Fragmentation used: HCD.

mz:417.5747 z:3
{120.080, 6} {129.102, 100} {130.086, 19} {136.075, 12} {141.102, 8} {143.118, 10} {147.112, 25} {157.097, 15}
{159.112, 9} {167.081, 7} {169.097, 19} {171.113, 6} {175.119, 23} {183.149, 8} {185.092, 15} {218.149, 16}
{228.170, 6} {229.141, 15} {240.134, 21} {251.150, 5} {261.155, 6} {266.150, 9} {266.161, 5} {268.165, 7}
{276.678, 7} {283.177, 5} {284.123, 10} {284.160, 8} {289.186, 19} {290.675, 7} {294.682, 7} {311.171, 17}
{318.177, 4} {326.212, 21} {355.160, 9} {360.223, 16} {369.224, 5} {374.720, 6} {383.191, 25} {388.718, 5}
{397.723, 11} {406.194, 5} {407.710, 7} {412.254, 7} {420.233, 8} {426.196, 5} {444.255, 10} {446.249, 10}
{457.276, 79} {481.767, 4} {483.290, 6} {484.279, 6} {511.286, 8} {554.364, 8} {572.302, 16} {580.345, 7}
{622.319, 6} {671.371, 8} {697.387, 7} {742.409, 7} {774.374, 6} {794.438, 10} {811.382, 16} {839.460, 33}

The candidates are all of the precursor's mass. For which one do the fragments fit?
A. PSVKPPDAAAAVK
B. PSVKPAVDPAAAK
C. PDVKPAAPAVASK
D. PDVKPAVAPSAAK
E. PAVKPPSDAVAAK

B - PSVKPAVDPAAAK.

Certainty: 99%
Peak assignments:
m/z 129.102: y1-18
m/z 130.086: y1-17
m/z 141.102: PA-28 internal
m/z 143.118: AV-28 internal
m/z 147.112: y1
m/z 157.097: a2
m/z 167.081: b2-18
m/z 169.097: PA internal
m/z 171.113: AV internal
m/z 185.092: b2
m/z 218.149: y2
m/z 228.170: VK internal
m/z 229.141: y5^2+
m/z 240.134: PAA internal
m/z 266.150: b3-18
m/z 268.165: PAV internal
m/z 284.123: DPA internal
m/z 284.160: b3
m/z 289.186: y3
m/z 290.675: b6^2+
m/z 311.171: PAAA internal
m/z 355.160: DPAA internal
m/z 360.223: y4
m/z 383.191: PAVD internal
m/z 388.718: b8-18^2+
m/z 397.723: b8^2+
m/z 412.254: b4
m/z 420.233: y9^2+
m/z 446.249: b9^2+
m/z 457.276: y5
m/z 481.767: b10^2+
m/z 484.279: y10^2+
m/z 572.302: y6
m/z 580.345: b6
m/z 671.371: y7
m/z 742.409: y8
m/z 794.438: b8
m/z 839.460: y9